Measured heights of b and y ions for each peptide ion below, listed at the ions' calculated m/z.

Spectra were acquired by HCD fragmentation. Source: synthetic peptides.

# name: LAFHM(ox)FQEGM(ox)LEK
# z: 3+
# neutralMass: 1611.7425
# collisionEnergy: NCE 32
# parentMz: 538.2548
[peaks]
147.113:53% (y1)
185.128:100% (b2)
235.132:1% (b4++)
276.155:38% (y2)
297.152:2% (y5++)
308.649:5% (b5++)
382.183:4% (b6++)
389.239:38% (y3)
425.702:1% (y7++)
446.213:11% (b7++)
469.256:11% (b4)
510.734:4% (b8++)
536.275:12% (y4)
539.245:11% (b9++)
572.754:4% (y9++)
593.296:95% (y5)
612.762:3% (b10++)
616.291:22% (b5)
641.284:84% (y10++)
669.305:5% (b11++)
714.818:64% (y11++)
722.339:98% (y6)
733.826:3% (b12++)
750.336:68% (y12++)
763.360:25% (b6)
850.398:17% (y7)
891.418:9% (b7)
997.466:32% (y8)
1020.461:2% (b8)
1077.482:3% (b9)
1144.501:25% (y9)
1224.518:3% (b10)
1281.560:2% (y10)

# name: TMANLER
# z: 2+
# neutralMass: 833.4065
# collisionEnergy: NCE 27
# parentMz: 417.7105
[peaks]
175.119:6% (y1)
233.095:13% (b2)
304.133:1% (b3)
304.162:2% (y2)
367.187:2% (y6++)
417.246:7% (y3)
531.289:16% (y4)
602.326:100% (y5)
733.366:10% (y6)

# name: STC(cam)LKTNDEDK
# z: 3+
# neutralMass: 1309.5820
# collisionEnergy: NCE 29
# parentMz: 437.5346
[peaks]
147.113:73% (y1)
189.087:29% (b2)
262.140:38% (y2)
391.182:22% (y3)
425.201:37% (y7++)
481.743:37% (y8++)
506.209:12% (y4)
561.758:100% (y9++)
590.297:6% (b5)
612.282:23% (y10++)
620.252:22% (y5)
721.300:75% (y6)
849.395:36% (y7)
962.479:7% (y8)

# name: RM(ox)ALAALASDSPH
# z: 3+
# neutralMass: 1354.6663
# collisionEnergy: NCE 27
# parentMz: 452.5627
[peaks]
156.077:10% (y1)
244.636:4% (b4++)
253.130:31% (y2)
271.614:2% (y5++)
280.155:4% (b5++)
307.132:3% (y6++)
315.673:13% (b6++)
340.162:7% (y3)
372.215:11% (b7++)
375.181:4% (b3)
407.734:2% (b8++)
455.188:15% (y4)
488.265:8% (b4)
542.221:53% (y5)
559.302:31% (b5)
613.258:51% (y6)
630.339:100% (b6)
726.342:9% (y7)
743.423:29% (b7)
797.379:3% (y8)
814.460:2% (b8)

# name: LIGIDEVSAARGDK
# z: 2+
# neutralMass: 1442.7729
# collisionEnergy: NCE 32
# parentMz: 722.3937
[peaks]
147.113:10% (y1)
227.175:45% (b2)
284.197:68% (b3)
319.161:4% (y3)
397.281:4% (b4)
402.222:2% (y8++)
466.743:5% (y9++)
475.262:6% (y4)
512.308:4% (b5)
524.257:13% (y10++)
546.299:10% (y5)
580.799:10% (y11++)
609.310:64% (y12++)
617.337:15% (y6)
641.350:3% (b6)
665.852:26% (y13++)
704.369:72% (y7)
740.419:1% (b7)
803.437:37% (y8)
932.480:36% (y9)
1047.506:86% (y10)
1125.626:2% (b11)
1160.591:10% (y11)
1217.612:100% (y12)
1297.675:3% (b13)
1330.696:3% (y13)

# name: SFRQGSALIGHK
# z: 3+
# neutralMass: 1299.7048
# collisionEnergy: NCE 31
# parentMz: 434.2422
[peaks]
147.113:47% (y1)
227.642:13% (y4++)
284.172:27% (y2)
319.703:6% (y6++)
332.164:8% (b6++)
341.193:74% (y3)
367.683:6% (b7++)
391.209:11% (b3)
454.277:100% (y4)
533.809:27% (y10++)
567.361:45% (y5)
576.289:17% (b5)
577.807:5% (b11++)
607.344:19% (y11++)
638.398:20% (y6)
663.321:33% (b6)
734.358:74% (b7)
847.442:28% (b8)
1017.548:4% (b10)

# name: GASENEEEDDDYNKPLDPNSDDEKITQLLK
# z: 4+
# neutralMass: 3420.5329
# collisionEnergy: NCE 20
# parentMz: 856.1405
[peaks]
129.066:12% (b2)
147.113:4% (y1)
216.098:18% (b3)
260.197:2% (y2)
345.140:12% (b4)
422.287:4% (y7++)
459.183:7% (b5)
486.808:8% (y8++)
544.322:7% (y9++)
588.226:12% (b6)
602.387:2% (y5)
609.323:13% (y16+++)
652.021:3% (y17+++)
690.036:5% (y18+++)
702.372:3% (y12++)
717.269:6% (b7)
744.390:7% (y19+++)
750.899:77% (y13++)
782.732:10% (y20+++)
808.412:11% (y14++)
821.075:9% (y21+++)
846.311:3% (b8)
859.417:38% (y22+++)
864.954:2% (y15++)
902.431:60% (y23+++)
913.481:64% (y16++)
945.445:100% (y24+++)
961.382:6% (b17++)
988.460:52% (y25+++)
1026.474:81% (y26+++)
1034.550:5% (y18++)
1098.499:20% (y28+++)
1173.595:3% (y20++)
1231.108:3% (y21++)

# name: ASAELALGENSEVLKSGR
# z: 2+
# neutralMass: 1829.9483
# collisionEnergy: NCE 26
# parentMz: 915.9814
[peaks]
159.076:1% (b2)
175.119:2% (y1)
230.114:1% (b3)
232.140:7% (y2)
319.172:27% (y3)
359.156:14% (b4)
447.267:17% (y4)
472.240:19% (b5)
543.277:41% (b6)
560.352:13% (y5)
588.304:2% (y11++)
644.846:8% (y12++)
656.361:23% (b7)
659.420:9% (y6)
680.365:16% (y13++)
713.383:3% (b8)
736.907:18% (y14++)
788.462:4% (y7)
801.428:11% (y15++)
836.947:10% (y16++)
842.425:6% (b9)
875.495:9% (y8)
880.463:6% (y17++)
956.468:2% (b10)
989.537:20% (y9)
1043.500:2% (b11)
1118.580:19% (y10)
1172.543:2% (b12)
1175.601:100% (y11)
1271.611:9% (b13)
1288.686:43% (y12)
1359.723:30% (y13)
1384.695:4% (b14)
1472.807:5% (y14)
1599.822:2% (b16)

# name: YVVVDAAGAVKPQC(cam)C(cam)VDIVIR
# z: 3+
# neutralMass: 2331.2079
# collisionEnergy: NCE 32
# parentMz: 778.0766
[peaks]
175.119:7% (y1)
263.139:83% (b2)
288.203:2% (y2)
362.207:29% (b3)
387.271:4% (y3)
461.276:3% (b4)
500.355:18% (y4)
576.303:3% (b5)
615.382:5% (y5)
630.315:18% (y10++)
647.340:1% (b6)
694.363:25% (y11++)
714.451:2% (y6)
743.897:6% (y12++)
779.416:6% (y13++)
807.926:30% (y14++)
843.445:21% (y15++)
874.482:3% (y7)
878.964:25% (y16++)
936.477:44% (y17++)
986.011:37% (y18++)
1034.512:8% (y8)
1035.545:31% (y19++)
1085.080:1% (y20++)
1162.571:4% (y9)
1259.624:100% (y10)
1387.719:14% (y11)
1486.787:4% (y12)
1614.845:1% (y14)

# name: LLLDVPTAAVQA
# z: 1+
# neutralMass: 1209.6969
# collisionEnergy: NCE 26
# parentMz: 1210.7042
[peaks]
218.114:3% (y2)
227.175:4% (b2)
317.182:2% (y3)
340.259:2% (b3)
388.219:1% (y4)
455.286:14% (b4)
459.256:2% (y5)
554.355:20% (b5)
651.408:2% (b6)
657.357:100% (y7)
752.455:3% (b7)
756.425:7% (y8)
823.492:13% (b8)
871.452:1% (y9)
894.529:37% (b9)
984.536:1% (y10)
993.598:18% (b10)
1121.656:5% (b11)